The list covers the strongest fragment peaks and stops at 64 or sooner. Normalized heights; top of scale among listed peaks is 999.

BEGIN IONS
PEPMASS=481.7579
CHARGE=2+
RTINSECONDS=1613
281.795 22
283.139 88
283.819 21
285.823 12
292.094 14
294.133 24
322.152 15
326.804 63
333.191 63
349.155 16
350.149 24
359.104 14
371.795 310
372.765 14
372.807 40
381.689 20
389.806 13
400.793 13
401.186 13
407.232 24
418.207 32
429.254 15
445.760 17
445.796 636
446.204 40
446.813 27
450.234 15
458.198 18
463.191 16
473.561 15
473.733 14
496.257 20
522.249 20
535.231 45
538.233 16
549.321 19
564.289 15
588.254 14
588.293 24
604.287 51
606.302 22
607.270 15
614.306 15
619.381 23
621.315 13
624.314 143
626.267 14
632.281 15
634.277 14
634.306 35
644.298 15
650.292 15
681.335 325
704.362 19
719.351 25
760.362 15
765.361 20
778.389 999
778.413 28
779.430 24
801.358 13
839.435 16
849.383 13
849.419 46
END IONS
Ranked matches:
#1 LAPGQYWK (confidence 0.99)
Elemental formula: C47H67N11O11 | Calculated monoisotopic mass: 961.5022 Da | Error: -0.9 ppm | Intensity explained: 49% | Cleavages seen: 6 of 7 | Protein match: DUF1318 domain-containing protein (CCNA_03667, A0A0H3CDZ2) | Position in protein: 102-109 | Neutral mass: 961.501 Da
Identified fragments: 283.139 -> int PGQ, 322.152 -> int YW-CO, 333.191 -> y2, 350.149 -> int YW, 446.204 -> int PGQY, 450.234 -> b5-NH3, 496.257 -> y3, 535.231 -> int GQYW, 606.302 -> y4-H2O, 624.314 -> y4, 632.281 -> int PGQYW, 681.335 -> y5, 778.389 -> y6, 849.419 -> y7

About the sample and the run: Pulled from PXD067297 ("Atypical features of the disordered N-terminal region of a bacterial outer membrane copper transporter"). Derived from Caulobacter vibrioides NA1000. Sample details: strain: NA1000; medium: PYE. The proteins were cleaved with trypsin. Spectra from timsTOF Pro.